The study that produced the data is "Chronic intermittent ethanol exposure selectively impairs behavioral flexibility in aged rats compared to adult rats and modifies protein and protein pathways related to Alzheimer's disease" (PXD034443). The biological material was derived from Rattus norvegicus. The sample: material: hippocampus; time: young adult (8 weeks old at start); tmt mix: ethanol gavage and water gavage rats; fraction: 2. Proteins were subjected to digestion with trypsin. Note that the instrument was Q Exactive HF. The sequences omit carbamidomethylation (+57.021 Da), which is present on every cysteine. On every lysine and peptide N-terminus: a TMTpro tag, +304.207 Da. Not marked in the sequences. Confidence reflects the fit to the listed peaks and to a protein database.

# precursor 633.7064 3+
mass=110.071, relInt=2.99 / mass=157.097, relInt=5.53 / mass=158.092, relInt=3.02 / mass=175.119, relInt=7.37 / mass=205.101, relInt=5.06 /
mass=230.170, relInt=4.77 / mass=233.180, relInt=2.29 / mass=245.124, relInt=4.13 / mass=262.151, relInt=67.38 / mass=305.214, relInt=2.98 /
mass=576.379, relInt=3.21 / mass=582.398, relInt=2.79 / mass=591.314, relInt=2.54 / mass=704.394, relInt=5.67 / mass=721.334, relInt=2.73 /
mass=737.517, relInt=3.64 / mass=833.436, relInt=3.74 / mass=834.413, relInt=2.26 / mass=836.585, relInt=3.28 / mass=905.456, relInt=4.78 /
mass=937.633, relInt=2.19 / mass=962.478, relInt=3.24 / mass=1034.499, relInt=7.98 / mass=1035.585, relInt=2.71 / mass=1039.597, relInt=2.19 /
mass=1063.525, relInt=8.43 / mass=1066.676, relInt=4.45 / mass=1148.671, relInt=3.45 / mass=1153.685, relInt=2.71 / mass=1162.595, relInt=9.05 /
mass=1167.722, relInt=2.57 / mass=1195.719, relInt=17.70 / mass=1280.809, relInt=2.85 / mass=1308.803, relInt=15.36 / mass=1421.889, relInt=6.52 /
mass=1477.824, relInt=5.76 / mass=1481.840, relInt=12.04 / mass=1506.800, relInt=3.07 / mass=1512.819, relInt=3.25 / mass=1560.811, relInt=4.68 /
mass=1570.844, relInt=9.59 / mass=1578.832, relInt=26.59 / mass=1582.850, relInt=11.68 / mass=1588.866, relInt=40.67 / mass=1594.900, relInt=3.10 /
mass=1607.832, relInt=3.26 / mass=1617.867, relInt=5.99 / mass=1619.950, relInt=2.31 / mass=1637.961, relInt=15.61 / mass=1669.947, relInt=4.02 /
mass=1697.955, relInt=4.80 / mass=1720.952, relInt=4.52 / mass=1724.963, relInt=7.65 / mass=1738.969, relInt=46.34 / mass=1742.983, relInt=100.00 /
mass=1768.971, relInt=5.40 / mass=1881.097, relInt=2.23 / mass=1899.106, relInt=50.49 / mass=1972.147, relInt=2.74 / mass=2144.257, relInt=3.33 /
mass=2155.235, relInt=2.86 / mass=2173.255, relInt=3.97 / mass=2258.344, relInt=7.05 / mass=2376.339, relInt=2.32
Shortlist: {"KVTEELLTDSR": 0.99}
PTMs: only the fixed ones
Formula: C70[13C]14H145N17[15N]4O27
Theoretical neutral mass: 1898.0970 Da
Measured neutral mass: 1898.097 Da
Interpreted peaks: y1-NH3 = 158.092 | y1 = 175.119 | y2-NH3 = 245.124 | y2 = 262.151 | whole tag = 305.214 | y5 = 591.314 | y6 = 704.394 | b1 = 737.517 | y7 = 833.436 | b2 = 836.585 | b3 = 937.633 | y8 = 962.478 | y9 = 1063.525 | b4 = 1066.676 | y10 = 1162.595 | a5 = 1167.722 | b5 = 1195.719 | a6 = 1280.809 | b6 = 1308.803 | b7 = 1421.889 | b9-H2O = 1619.950 | b9 = 1637.961 | prec = 1899.106